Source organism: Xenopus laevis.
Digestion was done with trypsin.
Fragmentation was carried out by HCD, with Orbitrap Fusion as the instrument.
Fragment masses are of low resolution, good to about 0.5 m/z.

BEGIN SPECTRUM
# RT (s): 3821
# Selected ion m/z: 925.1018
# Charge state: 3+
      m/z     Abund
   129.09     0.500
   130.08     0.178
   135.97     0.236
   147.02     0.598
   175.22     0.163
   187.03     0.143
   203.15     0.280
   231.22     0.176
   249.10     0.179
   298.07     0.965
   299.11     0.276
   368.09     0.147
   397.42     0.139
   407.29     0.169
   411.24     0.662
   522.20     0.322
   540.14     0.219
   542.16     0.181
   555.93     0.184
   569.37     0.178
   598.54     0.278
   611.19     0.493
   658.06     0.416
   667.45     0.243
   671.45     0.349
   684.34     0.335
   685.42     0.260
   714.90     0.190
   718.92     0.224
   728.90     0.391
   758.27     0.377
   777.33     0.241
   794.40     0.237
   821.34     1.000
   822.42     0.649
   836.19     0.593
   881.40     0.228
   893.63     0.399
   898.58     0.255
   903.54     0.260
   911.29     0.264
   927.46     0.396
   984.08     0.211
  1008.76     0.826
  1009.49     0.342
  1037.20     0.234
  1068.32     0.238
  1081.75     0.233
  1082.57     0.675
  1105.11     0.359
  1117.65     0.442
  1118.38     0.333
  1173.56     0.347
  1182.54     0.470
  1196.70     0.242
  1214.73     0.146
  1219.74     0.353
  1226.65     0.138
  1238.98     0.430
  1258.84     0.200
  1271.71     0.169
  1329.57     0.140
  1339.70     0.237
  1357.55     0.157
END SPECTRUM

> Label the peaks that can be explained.
129.09 (a1 or y1-H2O), 135.97 (Imm-Y), 147.02 (y1), 187.03 (b4 2+), 298.07 (y2), 411.24 (y3 or b8 2+), 540.14 (y4), 598.54 (b12 2+), 611.19 (y5), 684.34 (b7), 758.27 (y6), 821.34 (b8), 822.42 (b8 iso1), 836.19 (b16 2+), 893.63 (b17 2+), 1008.76 (b19 2+), 1117.65 (b21 2+), 1182.54 (b22 2+), 1238.98 (b23 2+)

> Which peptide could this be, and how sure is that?
RSGAQAIHPGYGFLSENTEFAELC[Trioxidation]K
Assignment confidence: very likely
Alternatives: -

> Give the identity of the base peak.
What appears at m/z 821.34 is b8, namely the first 8 residues (RSGAQAIH), charge 1+.